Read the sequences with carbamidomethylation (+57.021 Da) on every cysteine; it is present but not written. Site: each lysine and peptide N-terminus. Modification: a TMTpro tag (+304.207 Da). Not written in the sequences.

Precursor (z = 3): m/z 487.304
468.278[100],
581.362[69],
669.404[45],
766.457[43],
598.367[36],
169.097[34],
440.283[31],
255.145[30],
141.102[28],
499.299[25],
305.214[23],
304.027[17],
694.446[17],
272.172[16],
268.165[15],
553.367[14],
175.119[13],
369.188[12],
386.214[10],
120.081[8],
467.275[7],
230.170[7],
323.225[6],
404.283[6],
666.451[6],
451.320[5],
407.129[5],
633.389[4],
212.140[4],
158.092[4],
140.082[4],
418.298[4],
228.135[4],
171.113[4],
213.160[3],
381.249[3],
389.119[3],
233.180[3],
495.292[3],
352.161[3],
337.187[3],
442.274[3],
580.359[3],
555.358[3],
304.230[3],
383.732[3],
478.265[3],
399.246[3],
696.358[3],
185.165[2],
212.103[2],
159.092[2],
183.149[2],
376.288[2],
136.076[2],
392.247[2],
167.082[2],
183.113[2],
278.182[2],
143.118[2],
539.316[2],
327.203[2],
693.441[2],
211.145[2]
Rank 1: YLLPAVLNPR (confidence 99%)
Modified residues: only the fixed ones | Elemental formula: C63[13C]7H115N15[15N]2O16 | Intensity explained: 79% | Backbone bonds with an ion: 9 of 9 | Observed mass: 1458.890 Da
Peak identities:
468.28,b1
581.36,b2
669.40,y6
766.46,y7
598.37,y5
169.10,internal PA
255.15,y2-NH3
141.10,internal PA-CO
499.30,y4
305.21,whole tag
694.45,b3
272.17,y2
268.17,internal PAV
553.37,a2
175.12,y1
369.19,y3-NH3
386.21,y3
666.45,a3
158.09,y1-NH3
228.14,internal LN
171.11,internal AV
213.16,internal VL
381.25,internal LPAV
495.29,internal PAVLN
383.73,y7 2+
185.17,internal VL-CO
212.10,internal NP
183.15,internal LP-CO
136.08,Imm-Y
143.12,internal AV-CO
327.20,internal VLN
211.15,internal LP

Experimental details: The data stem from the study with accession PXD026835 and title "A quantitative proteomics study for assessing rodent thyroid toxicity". The analysed material came from Rattus norvegicus. Recorded for this sample: strain: Wistar (RjHan:WI), male; material: liver; fraction: 1. The peptides result from digestion with trypsin. Data were collected with HCD fragmentation on Q Exactive HF.